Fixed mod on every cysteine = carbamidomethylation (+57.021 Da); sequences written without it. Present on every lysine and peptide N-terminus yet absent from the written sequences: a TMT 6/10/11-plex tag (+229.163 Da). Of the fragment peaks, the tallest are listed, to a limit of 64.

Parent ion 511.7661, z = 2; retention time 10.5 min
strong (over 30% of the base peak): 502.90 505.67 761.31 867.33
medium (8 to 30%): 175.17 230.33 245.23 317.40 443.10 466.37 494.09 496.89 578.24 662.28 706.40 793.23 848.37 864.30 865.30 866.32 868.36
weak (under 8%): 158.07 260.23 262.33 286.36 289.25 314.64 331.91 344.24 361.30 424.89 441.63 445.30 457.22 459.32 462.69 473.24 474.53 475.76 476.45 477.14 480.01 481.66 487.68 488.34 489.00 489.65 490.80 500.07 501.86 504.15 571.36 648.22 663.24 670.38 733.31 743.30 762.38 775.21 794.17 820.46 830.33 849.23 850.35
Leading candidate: SQGCVSR
Match probability: 98%
Molecular formula: C37[13C]4H72N13[15N]O14S; Precursor error: -0.1 ppm; Explained intensity: 42%; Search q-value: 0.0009; Measured neutral mass: 1021.518 Da; Residues whose order the peaks leave open: G3-C4
Assignments:
m/z 158.07: y1-NH3
m/z 175.17: y1
m/z 289.25: a1
m/z 344.24: y3-NH3
m/z 361.30: y3
m/z 445.30: b2
m/z 502.90: parent-H2O++
m/z 504.15: y4-NH3
m/z 578.24: y5
m/z 662.28: b4
m/z 663.24: b4 isotope
m/z 706.40: y6
m/z 743.30: b5-H2O
m/z 761.31: b5
m/z 762.38: b5 isotope
m/z 830.33: b6-H2O
m/z 848.37: b6
m/z 849.23: b6 isotope

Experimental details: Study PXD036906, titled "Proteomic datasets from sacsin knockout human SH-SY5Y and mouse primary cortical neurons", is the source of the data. Source species: Mus musculus. Cleaved with trypsin. The fragmentation method was CID. Fragment tolerance: 0.5 m/z.